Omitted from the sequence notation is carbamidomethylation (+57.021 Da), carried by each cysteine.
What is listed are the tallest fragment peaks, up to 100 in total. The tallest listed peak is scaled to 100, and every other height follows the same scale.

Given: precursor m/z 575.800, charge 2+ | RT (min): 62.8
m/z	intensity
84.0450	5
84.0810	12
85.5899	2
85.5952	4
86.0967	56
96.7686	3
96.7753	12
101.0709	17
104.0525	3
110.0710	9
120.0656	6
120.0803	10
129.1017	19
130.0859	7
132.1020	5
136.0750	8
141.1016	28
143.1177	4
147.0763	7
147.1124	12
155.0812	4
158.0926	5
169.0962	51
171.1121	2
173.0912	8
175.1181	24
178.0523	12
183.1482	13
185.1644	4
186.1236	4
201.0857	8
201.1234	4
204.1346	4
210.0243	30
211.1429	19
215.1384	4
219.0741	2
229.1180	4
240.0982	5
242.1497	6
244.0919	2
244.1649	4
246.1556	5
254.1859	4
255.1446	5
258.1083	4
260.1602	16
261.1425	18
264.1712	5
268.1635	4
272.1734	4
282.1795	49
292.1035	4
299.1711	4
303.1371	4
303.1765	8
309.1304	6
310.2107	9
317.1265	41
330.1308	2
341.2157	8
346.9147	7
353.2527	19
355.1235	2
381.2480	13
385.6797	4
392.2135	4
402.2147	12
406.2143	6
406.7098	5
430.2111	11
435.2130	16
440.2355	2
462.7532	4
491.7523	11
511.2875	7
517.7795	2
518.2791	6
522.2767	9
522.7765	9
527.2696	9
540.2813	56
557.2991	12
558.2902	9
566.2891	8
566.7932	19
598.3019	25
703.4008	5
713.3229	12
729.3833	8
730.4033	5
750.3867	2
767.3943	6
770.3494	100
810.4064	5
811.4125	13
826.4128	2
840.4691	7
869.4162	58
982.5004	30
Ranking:
1. APLVGDASHQR, 0.99
PTMs: none
Calculated mass: 1149.5891 Da
Intensity explained: 57%
Residues the ladder does not order: none
Annotated peaks: 84.05 is immonium Q-17, 86.10 is immonium L/I, 101.07 is immonium Q, 110.07 is immonium H, 141.10 is a2, 158.09 is y1-17, 169.10 is b2, 175.12 is y1, 183.15 is internal-PL-28, 211.14 is internal-PL, 244.09 is internal-GDA, 254.19 is a3, 264.17 is b3-18, 282.18 is b3, 303.18 is y2, 310.21 is internal-PLV, 353.25 is a4, 381.25 is b4, 385.68 is y7(2+), 435.21 is y8(2+), 440.24 is y3, 491.75 is y9(2+), 527.27 is y4, 540.28 is y10(2+), 566.79 is precursor-18(2+), 598.30 is y5, 713.32 is y6, 770.35 is y7, 869.42 is y8, 982.50 is y9

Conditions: Sample conditions: organism: Synechococcus; treatment: cyanophage infection. Proteolytic enzyme: trypsin. The measurements used Q Exactive as the mass spectrometer and HCD for fragmentation.